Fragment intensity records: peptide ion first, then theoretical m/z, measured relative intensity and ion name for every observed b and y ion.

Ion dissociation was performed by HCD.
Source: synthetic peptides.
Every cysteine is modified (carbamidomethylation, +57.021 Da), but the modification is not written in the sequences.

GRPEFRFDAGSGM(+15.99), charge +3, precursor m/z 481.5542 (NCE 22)
166.053 42 y1
214.130 1 b2
223.075 20 y2
310.107 4 y3
440.225 3 b4
503.249 7 b8++
538.767 7 b9++
567.278 18 b10++
610.794 44 b11++
639.305 100 b12++

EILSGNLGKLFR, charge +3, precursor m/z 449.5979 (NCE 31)
175.119 4 y1
243.134 5 b2
322.187 5 y2
367.240 6 y6++
424.261 6 y7++
435.271 12 y3
452.772 27 y8++
496.288 100 y9++
552.830 32 y10++
563.366 5 y4
620.388 36 y5
733.472 10 y6
847.515 2 y7
904.536 7 y8
991.568 5 y9

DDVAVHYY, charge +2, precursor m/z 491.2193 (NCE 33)
182.081 20 y1
231.061 95 b2
330.130 28 b3
345.145 20 y2
376.192 2 y6++
401.167 8 b4
482.203 100 y3
500.235 2 b5
581.272 28 y4
637.294 2 b6
652.309 74 y5
751.377 23 y6
866.404 2 y7

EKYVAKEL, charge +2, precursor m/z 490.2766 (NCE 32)
132.102 48 y1
258.145 48 b2
261.145 12 y2
360.208 5 b6++
389.239 95 y3
421.208 48 b3
424.729 22 b7++
425.755 22 y7++
460.277 100 y4
520.277 20 b4
559.345 55 y5
591.314 92 b5
719.409 8 b6
722.408 88 y6
848.451 15 b7